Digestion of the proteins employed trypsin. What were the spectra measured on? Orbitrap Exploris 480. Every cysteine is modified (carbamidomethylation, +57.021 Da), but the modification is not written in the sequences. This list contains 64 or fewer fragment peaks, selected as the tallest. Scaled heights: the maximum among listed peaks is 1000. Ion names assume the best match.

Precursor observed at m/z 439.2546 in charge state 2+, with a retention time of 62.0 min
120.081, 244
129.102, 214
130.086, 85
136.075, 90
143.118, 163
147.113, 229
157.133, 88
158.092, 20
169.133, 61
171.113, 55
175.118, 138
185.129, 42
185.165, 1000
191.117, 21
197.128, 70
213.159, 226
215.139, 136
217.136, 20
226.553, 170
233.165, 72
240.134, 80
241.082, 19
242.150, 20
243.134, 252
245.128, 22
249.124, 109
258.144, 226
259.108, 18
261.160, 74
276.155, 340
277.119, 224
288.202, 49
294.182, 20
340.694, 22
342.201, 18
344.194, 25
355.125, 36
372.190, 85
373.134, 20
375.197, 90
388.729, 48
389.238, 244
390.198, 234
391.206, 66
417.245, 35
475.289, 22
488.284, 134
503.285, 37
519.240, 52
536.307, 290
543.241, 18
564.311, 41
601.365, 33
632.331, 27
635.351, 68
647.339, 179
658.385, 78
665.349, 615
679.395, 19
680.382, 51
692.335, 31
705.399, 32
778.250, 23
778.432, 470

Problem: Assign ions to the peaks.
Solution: immonium F (120.081), y1-18 (129.102), y1-17 (130.086), y1 (147.113), a2 (185.165), b2 (213.159), internal-LE-28 (215.139), internal-FL-28 (233.165), internal-LE (243.134), internal-EF-28 (249.124), y2-18 (258.144), internal-EF-18 (259.108), internal-FL (261.160), y2 (276.155), internal-EF (277.119), b3 (342.201), internal-LEF-18 (372.190), y3 (389.238), internal-LEF (390.198), internal-LEFL (503.285), internal-EFLE (519.240), y4 (536.307), y5-18 (647.339), y5 (665.349), y6 (778.432)

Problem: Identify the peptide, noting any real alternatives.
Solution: VLEFLEK [99%]